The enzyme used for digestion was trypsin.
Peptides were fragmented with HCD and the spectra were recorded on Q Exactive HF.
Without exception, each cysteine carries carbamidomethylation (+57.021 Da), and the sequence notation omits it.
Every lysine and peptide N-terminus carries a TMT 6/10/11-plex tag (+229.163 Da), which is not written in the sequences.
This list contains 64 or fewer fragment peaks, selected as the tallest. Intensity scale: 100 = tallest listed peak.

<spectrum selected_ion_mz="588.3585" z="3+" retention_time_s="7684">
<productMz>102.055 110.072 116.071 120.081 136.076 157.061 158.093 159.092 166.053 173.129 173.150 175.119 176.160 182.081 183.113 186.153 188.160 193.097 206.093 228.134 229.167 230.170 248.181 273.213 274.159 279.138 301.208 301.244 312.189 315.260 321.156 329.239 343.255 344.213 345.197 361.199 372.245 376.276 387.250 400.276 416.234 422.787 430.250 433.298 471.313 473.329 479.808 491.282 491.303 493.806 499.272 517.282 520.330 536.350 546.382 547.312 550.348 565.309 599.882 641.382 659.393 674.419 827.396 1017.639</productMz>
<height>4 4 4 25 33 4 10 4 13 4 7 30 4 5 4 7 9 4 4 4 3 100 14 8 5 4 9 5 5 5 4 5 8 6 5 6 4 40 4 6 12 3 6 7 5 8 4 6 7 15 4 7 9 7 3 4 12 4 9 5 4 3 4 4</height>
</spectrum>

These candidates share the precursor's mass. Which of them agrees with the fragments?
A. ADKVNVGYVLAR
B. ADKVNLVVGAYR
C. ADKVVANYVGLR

Best fit: B
Tally of matched b and y ions: 6 for A, 9 for B and 6 for C.

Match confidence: 99%
Ions assigned:
136.076 Y immonium
158.093 y1-NH3+
175.119 y1+
228.134 internal VGA
230.170 cleaved tag
273.213 a1+
301.208 b1+
321.156 y2-NH3+
387.250 b3++
416.234 b2+
493.806 b5++
550.348 b6++
565.309 y5+
599.882 b7++
674.419 y10++